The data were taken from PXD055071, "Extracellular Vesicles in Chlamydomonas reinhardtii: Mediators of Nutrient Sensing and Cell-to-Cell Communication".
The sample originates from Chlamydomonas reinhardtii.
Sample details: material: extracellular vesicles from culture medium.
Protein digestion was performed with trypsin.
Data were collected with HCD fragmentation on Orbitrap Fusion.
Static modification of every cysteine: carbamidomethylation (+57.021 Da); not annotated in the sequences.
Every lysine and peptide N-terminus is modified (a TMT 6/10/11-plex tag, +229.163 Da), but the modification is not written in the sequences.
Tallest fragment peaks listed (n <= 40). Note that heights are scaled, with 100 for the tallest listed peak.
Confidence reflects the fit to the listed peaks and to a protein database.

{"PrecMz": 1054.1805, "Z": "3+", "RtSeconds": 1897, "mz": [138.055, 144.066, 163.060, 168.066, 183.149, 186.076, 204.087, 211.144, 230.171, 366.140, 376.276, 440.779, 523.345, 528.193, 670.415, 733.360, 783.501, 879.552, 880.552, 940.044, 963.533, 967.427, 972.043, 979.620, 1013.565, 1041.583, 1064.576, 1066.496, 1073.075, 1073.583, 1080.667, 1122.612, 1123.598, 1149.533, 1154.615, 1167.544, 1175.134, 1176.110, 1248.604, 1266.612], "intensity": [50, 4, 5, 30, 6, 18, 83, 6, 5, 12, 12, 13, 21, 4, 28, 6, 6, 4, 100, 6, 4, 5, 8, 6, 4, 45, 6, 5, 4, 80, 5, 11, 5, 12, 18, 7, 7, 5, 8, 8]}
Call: ANDSM[Oxidation]VTVPLFFK plus an N-glycan near 1216 Da; its composition is open, taking the precursor as the M+1 isotope peak, probability 90%
Neutral mass: 3159.520 Da
Fragment annotation: 376.276 = y1; 523.345 = y2; 670.415 = y3; 783.501 = y4; 880.552 = y5; 440.779 = y5²⁺; 979.620 = y6; 1080.667 = y7; 138.055 = ox HexNAc fragment; 144.066 = ox HexNAc fragment; 168.066 = ox HexNAc-2H2O; 186.076 = ox HexNAc-H2O; 204.087 = ox HexNAc; 366.140 = ox HexHexNAc; 528.193 = ox Hex2HexNAc; 972.043 = Y0²⁺; 1073.583 = Y1²⁺; 183.149 = PL-CO internal; 211.144 = PL internal; 230.171 = tag ion